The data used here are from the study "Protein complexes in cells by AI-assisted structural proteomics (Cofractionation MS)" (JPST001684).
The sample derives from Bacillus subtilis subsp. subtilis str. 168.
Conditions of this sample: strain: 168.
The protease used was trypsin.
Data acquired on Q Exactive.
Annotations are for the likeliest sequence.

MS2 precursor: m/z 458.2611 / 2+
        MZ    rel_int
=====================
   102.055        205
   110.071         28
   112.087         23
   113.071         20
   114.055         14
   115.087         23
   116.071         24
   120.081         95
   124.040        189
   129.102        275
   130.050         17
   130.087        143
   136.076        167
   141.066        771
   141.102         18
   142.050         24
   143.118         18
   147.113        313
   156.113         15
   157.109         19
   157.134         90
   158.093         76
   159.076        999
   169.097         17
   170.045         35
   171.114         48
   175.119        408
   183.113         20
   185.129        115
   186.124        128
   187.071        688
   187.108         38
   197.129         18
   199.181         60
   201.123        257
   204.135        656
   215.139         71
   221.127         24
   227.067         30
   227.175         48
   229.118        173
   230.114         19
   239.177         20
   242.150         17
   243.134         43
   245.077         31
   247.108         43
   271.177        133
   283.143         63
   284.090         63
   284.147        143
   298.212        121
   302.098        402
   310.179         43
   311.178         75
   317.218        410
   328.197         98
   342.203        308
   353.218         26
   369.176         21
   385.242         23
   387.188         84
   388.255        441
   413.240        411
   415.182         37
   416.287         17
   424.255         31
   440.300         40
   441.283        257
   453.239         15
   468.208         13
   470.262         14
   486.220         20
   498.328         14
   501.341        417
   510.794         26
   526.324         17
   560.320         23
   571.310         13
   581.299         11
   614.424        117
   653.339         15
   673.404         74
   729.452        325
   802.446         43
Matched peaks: 102.055 is immonium E, 129.102 is y1-18, 130.087 is y1-17, 143.118 is int IG-28, 147.113 is y1, 157.134 is int IA-28, 159.076 is a2, 171.114 is int IG, 185.129 is int IA, 186.124 is y2-18, 187.071 is b2, 187.108 is y2-17, 199.181 is int II-28, 201.123 is int DI-28, 204.135 is y2, 227.067 is int ED-18, 227.175 is int II, 229.118 is int DI, 242.150 is int AIG, 245.077 is int ED, 284.090 is b3-18, 298.212 is int IIA, 302.098 is b3, 317.218 is y3, 342.203 is int DII, 387.188 is a4, 388.255 is y4, 413.240 is int DIIA, 415.182 is b4, 501.341 is y5, 581.299 is b6-18, 614.424 is y6, 729.452 is y7
Matches:
1. GEDIIAIGK | confident
PTMs: none | Elemental formula: C40H70N10O14 | Precursor mass error: +0.4 ppm | Cleavages seen: 7 of 8 | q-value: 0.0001 | From protein: Arginine--tRNA ligase (argS, P46906) | Residues: 204-212